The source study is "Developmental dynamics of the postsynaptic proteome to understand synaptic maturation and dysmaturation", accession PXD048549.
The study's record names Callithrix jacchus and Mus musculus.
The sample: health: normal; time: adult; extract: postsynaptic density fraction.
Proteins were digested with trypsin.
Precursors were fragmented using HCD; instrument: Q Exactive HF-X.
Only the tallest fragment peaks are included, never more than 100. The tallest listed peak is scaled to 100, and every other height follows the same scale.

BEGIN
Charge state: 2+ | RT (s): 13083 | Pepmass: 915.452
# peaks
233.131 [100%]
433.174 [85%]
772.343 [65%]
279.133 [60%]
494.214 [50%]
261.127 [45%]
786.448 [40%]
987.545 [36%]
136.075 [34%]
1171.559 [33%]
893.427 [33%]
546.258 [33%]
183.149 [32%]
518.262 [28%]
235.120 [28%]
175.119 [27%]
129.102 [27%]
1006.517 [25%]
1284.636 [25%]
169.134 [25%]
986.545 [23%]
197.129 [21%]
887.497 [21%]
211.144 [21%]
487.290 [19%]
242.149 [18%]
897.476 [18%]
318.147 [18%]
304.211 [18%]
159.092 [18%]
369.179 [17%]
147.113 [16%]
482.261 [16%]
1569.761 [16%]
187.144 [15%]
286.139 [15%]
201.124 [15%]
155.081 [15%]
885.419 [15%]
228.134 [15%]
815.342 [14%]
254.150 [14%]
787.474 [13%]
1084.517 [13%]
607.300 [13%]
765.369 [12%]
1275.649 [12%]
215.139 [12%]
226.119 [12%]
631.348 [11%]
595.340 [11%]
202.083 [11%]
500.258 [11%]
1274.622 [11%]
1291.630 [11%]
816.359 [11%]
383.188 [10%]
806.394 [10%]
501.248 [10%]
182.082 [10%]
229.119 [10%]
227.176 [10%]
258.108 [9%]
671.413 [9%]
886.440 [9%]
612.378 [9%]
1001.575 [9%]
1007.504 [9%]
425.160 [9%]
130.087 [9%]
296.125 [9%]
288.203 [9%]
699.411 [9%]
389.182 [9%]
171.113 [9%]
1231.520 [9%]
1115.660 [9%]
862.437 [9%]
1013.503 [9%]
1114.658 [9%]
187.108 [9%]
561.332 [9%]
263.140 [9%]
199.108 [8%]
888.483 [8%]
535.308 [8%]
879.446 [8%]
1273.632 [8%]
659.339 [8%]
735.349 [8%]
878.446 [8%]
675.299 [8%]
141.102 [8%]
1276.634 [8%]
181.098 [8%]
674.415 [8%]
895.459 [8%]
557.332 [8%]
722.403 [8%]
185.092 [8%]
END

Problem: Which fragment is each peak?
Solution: y1 +Y (182.082); y2 +P (279.133); y5 +HMQ (675.299); y6 +P (772.343); y7 +L (885.419); y8 +Q (1013.503); y9 +A (1084.517); y10 +S (1171.559); y11 +L (1284.636); y14 +GDI (1569.761); b2 +M[Oxidation]I (261.127); b3 +G (318.147); b4 +D (433.174); b5 +I (546.258); b6 +L (659.339); y3-H2O (389.182); b2-CH4SO (197.129); b3-CH4SO (254.150); b4-CH4SO (369.179); b5-CH4SO (482.261); b6-CH4SO (595.340); b12-NH3 (1275.649); a2 (233.131); a5 (518.262); a6 (631.348); int(IGD) (286.139); int(PHMQ) (494.214); immonium Y (136.075)

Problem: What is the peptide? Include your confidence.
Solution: M[Oxidation]IGDILSAQLPHMQPY, confident, 99%